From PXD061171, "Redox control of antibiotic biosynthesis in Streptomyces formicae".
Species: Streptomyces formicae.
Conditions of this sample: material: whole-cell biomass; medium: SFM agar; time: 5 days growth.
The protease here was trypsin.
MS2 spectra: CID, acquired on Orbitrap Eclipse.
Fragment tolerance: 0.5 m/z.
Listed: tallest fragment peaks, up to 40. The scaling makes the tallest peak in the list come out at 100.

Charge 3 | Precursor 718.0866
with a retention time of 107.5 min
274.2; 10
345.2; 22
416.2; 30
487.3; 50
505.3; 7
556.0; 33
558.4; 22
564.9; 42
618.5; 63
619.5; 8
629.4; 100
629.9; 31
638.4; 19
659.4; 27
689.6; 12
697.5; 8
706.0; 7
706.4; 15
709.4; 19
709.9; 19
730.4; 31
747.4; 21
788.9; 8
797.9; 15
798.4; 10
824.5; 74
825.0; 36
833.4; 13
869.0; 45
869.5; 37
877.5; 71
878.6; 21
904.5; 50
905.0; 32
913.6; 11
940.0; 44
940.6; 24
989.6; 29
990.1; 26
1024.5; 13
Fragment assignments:
  274.2 y2
  345.2 y3
  416.2 y4
  487.3 y5
  558.4 y6
  659.4 y7
  730.4 y8
  877.5 y9
  1024.5 y10
  824.5 y16^2+
  505.3 b2
  618.5 b3
  913.6 b6
  638.4 b9^2+
  747.4 b11^2+
  797.9 b12^2+
  833.4 b13^2+
  869.0 b14^2+
  904.5 b15^2+
  940.0 b16^2+
  989.6 b17^2+
  709.4 y14-H2O^2+
  629.4 b9-H2O^2+
  788.9 b12-H2O^2+
  619.5 b3 isotope
  878.6 y9 isotope
Top hit: (+304.21)-TVLVPVNTFFATAAAAVR 99%
Calculated monoisotopic mass: 2151.2377 Da; Intensity explained: 71%; Bond coverage: 13 of 17; Order not fixed by the main ion series: T1-V2, V4-V6, N7-T8